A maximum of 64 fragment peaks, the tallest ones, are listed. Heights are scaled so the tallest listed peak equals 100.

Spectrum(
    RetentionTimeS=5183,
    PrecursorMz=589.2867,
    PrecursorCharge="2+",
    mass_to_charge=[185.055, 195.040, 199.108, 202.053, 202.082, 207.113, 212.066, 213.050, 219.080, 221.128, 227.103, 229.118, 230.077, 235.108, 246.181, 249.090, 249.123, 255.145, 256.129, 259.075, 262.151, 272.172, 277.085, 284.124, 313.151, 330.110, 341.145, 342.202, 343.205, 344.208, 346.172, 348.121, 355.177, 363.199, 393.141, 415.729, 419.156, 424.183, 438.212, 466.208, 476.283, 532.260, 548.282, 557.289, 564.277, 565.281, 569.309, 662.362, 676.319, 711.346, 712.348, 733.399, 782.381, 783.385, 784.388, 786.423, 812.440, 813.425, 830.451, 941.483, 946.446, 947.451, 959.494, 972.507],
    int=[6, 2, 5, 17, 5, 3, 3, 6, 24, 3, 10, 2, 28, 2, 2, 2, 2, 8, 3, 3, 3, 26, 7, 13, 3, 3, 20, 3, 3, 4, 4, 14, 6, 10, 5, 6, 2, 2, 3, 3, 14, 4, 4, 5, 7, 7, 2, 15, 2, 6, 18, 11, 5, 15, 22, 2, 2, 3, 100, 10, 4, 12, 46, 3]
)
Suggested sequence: AM[+15.9949]EPAWITSR, confident
PTMs: oxidation on M2
Formula: C51H80N14O16S
Monoisotopic mass: 1176.5597 Da
Precursor error: -0.8 ppm
Intensity explained: 53%
Bonds covered: 7 of 9
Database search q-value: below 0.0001
Source protein: Large ribosomal subunit protein uL16 (rplP, Q8KAH9)
Residues: 36-45
Taxon: Chlorobaculum tepidum
Neutral mass: 1176.559 Da
Order not fixed by the main ion series: A1-M2, S9-R10
Explained peaks: EP-CO internal (199.108); b2+ (219.080); EP internal (227.103); M[+15.9949]E-CO internal (249.090); M[+15.9949]E-H2O internal (259.075); y2+ (262.151); M[+15.9949]E internal (277.085); b3-CH4SO+ (284.124); b3-H2O+ (330.110); y3-NH3+ (346.172); b3+ (348.121); PAW internal (355.177); y3+ (363.199); y7++ (415.729); y4+ (476.283); precursor-CH4SO++ (557.289); PAWIT internal (569.309); y5+ (662.362); y6+ (733.399); y7-H2O+ (812.440); y7-NH3+ (813.425); y7+ (830.451); y8-H2O+ (941.483); y8+ (959.494)
Likely interfering peptide: DNYAFYEPR, charge 2, m/z 587.76; its peaks: b2+ (230.077); y2+ (272.172); b3+ (393.141); y4+ (564.277); y5+ (711.346); y6+ (782.381)

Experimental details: Sample source (organism): Chlorobaculum tepidum TLS. Recorded for this sample: material: whole cell lysate; time: 20 hours post incubation. For digestion, trypsin was used. The peptide ions were fragmented by HCD.